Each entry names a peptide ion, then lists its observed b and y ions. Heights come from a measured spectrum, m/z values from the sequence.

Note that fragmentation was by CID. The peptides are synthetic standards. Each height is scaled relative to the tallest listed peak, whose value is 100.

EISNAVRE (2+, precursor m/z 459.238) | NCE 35
148.060;8.0 [y1]
237.637;2.0 [y4^2]
243.134;9.0 [b2]
294.659;2.0 [y5^2]
304.162;100.0 [y2]
330.166;9.0 [b3]
338.175;20.0 [y6^2]
385.711;4.0 [b7^2]
394.717;2.0 [y7^2]
403.230;54.0 [y3]
444.209;4.0 [b4]
474.267;25.0 [y4]
515.246;4.0 [b5]
588.310;11.0 [y5]
614.314;5.0 [b6]
675.342;34.0 [y6]
770.416;5.0 [b7]

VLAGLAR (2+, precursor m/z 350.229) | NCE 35
213.160;43.0 [b2]
246.156;2.0 [y2]
284.197;6.0 [b3]
300.695;2.0 [y6^2]
341.218;4.0 [b4]
359.240;2.0 [y3]
416.262;12.0 [y4]
454.302;2.0 [b5]
487.299;100.0 [y5]
600.383;4.0 [y6]

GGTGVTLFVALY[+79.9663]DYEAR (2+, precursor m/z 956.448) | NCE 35
372.188;2.0 [b5]
375.199;4.0 [y3]
473.235;2.0 [b6]
538.262;7.0 [y4]
540.724;3.0 [y8^2]
586.320;4.0 [b7]
590.258;1.0 [y9^2]
653.289;17.0 [y5]
720.334;1.0 [y11^2]
733.388;7.0 [b8]
770.858;5.0 [y12^2]
820.392;6.0 [y13^2]
832.456;16.0 [b9]
848.903;9.0 [y14^2]
896.319;71.0 [y6]
899.427;10.0 [y15^2]
903.493;16.0 [b10]
927.937;77.0 [y16^2]
1009.403;48.0 [y7]
1016.578;18.0 [b11]
1080.440;100.0 [y8]
1179.508;43.0 [y9]
1259.607;12.0 [b12]
1326.577;48.0 [y10]
1374.634;5.0 [b13]
1439.661;13.0 [y11]
1537.697;4.0 [b14]
1540.708;19.0 [y12]
1639.777;3.0 [y13]
1666.740;10.0 [b15]
1737.777;4.0 [b16]

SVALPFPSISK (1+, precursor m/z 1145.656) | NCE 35
347.229;1.0 [y3]
434.261;2.0 [y4]
531.314;65.0 [y5]
615.350;3.0 [b6]
678.382;5.0 [y6]
775.435;100.0 [y7]
799.435;4.0 [b8]
888.519;18.0 [y8]
912.519;6.0 [b9]
959.556;19.0 [y9]
999.551;4.0 [b10]

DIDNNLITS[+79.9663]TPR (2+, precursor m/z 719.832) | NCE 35
229.118;3.0 [b2]
272.172;20.0 [y2]
344.145;6.0 [b3]
373.219;12.0 [y3]
434.220;1.0 [y7^2]
458.188;8.0 [b4]
491.242;5.0 [y8^2]
540.218;24.0 [y4]
548.263;8.0 [y9^2]
572.231;15.0 [b5]
605.777;37.0 [y10^2]
641.265;54.0 [y5]
662.319;100.0 [y11^2]
685.315;26.0 [b6]
754.349;40.0 [y6]
798.399;28.0 [b7]
867.434;15.0 [y7]
899.447;10.0 [b8]
981.477;8.0 [y8]
1095.519;5.0 [y9]
1167.493;2.0 [b10]
1210.546;7.0 [y10]
1264.546;1.0 [b11]

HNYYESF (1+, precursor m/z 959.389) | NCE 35
382.161;2.0 [y3]
415.172;36.0 [b3]
545.224;3.0 [y4]
578.236;43.0 [b4]
707.278;100.0 [b5]
708.288;10.0 [y5]
794.310;63.0 [b6]
822.330;6.0 [y6]

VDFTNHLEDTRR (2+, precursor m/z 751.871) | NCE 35
414.206;1.0 [b7^2]
432.268;9.0 [y3]
463.219;2.0 [b4]
520.765;2.0 [y8^2]
547.295;3.0 [y4]
571.289;2.0 [y9^2]
644.823;100.0 [y10^2]
676.337;1.0 [y5]
702.337;1.0 [y11^2]
714.321;2.0 [b6]
827.405;2.0 [b7]
956.447;4.0 [b8]
1071.474;12.0 [b9]
1328.623;4.0 [b11]

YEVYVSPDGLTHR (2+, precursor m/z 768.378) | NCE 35
293.113;5.0 [b2]
392.182;7.0 [b3]
413.226;2.0 [y3]
491.259;4.0 [y9^2]
555.245;6.0 [b4]
572.791;5.0 [y10^2]
583.331;16.0 [y5]
622.325;13.0 [y11^2]
654.313;5.0 [b5]
698.358;1.0 [y6]
741.345;23.0 [b6]
795.411;100.0 [y7]
882.443;31.0 [y8]
953.425;3.0 [b8]
981.511;15.0 [y9]
1123.531;1.0 [b10]
1144.575;10.0 [y10]
1243.643;3.0 [y11]
1361.637;2.0 [b12]

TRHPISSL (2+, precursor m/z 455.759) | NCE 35
132.102;2.0 [y1]
219.134;16.0 [y2]
246.638;2.0 [b4^2]
258.156;16.0 [b2]
303.180;19.0 [b5^2]
306.166;26.0 [y3]
346.696;40.0 [b6^2]
390.212;52.0 [b7^2]
395.215;80.0 [b3]
405.235;3.0 [y7^2]
419.250;2.0 [y4]
492.268;3.0 [b4]
516.303;60.0 [y5]
605.352;100.0 [b5]
653.362;12.0 [y6]
692.384;15.0 [b6]
779.416;5.0 [b7]

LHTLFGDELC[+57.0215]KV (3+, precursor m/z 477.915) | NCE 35
233.145;2.0 [b4^2]
246.181;11.0 [y2]
251.150;2.0 [b2]
260.152;8.0 [y4^2]
306.679;3.0 [b5^2]
324.673;5.0 [y5^2]
335.190;4.0 [b6^2]
382.186;10.0 [y6^2]
392.703;19.0 [b7^2]
406.212;53.0 [y3]
410.697;10.0 [y7^2]
457.224;39.0 [b8^2]
465.282;7.0 [b4]
513.766;31.0 [b9^2]
519.296;29.0 [y4]
540.773;3.0 [y9^2]
591.297;1.0 [y10^2]
593.782;20.0 [b10^2]
612.350;12.0 [b5]
648.339;22.0 [y5]
657.829;100.0 [b11^2]
659.827;2.0 [y11^2]
669.372;6.0 [b6]
763.365;2.0 [y6]
784.399;11.0 [b7]
820.387;3.0 [y7]
913.441;10.0 [b8]

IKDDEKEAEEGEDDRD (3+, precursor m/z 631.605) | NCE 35
242.186;3.0 [b2]
290.146;5.0 [y2]
357.213;2.0 [b3]
405.173;15.0 [y3]
429.714;1.0 [b7^2]
465.232;2.0 [b8^2]
472.240;4.0 [b4]
520.200;7.0 [y4]
529.754;3.0 [b9^2]
582.718;2.0 [y10^2]
594.275;24.0 [b10^2]
601.283;3.0 [b5]
622.786;4.0 [b11^2]
646.766;3.0 [y11^2]
649.242;3.0 [y5]
687.307;2.0 [b12^2]
706.264;20.0 [y6]
711.287;10.0 [y12^2]
729.378;2.0 [b6]
744.820;14.0 [b13^2]
768.800;7.0 [y13^2]
802.334;3.0 [b14^2]
826.314;100.0 [y14^2]
835.306;11.0 [y7]
858.420;1.0 [b7]
890.361;9.0 [y15^2]
929.457;2.0 [b8]
964.349;4.0 [y8]
1035.386;4.0 [y9]
1058.500;1.0 [b9]
1164.429;2.0 [y10]

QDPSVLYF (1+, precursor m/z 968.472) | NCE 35
329.150;1.0 [y2]
341.146;2.0 [b3]
428.178;1.0 [b4]
527.246;7.0 [b5]
541.302;2.0 [y4]
640.330;39.0 [b6]
725.387;64.0 [y6]
803.393;100.0 [b7]

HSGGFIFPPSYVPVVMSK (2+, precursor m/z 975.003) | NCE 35
365.185;2.0 [y3]
464.254;2.0 [y4]
486.210;4.0 [b5]
553.799;2.0 [y10^2]
595.785;2.0 [b11^2]
599.294;13.0 [b6]
660.375;19.0 [y6]
675.860;4.0 [y12^2]
743.380;3.0 [b14^2]
746.362;54.0 [b7]
759.443;3.0 [y7]
792.914;3.0 [b15^2]
843.415;4.0 [b8]
858.434;1.0 [b16^2]
901.950;1.0 [b17^2]
922.507;2.0 [y8]
940.468;1.0 [b9]
1009.539;3.0 [y9]
1027.500;2.0 [b10]
1106.591;6.0 [y10]
1190.563;3.0 [b11]
1203.644;100.0 [y11]
1289.631;27.0 [b12]
1350.713;29.0 [y12]
1463.797;9.0 [y13]
1485.753;5.0 [b14]
1584.821;7.0 [b15]
1610.865;2.0 [y14]
1667.887;2.0 [y15]
1715.861;2.0 [b16]
1724.908;8.0 [y16]
1802.893;2.0 [b17]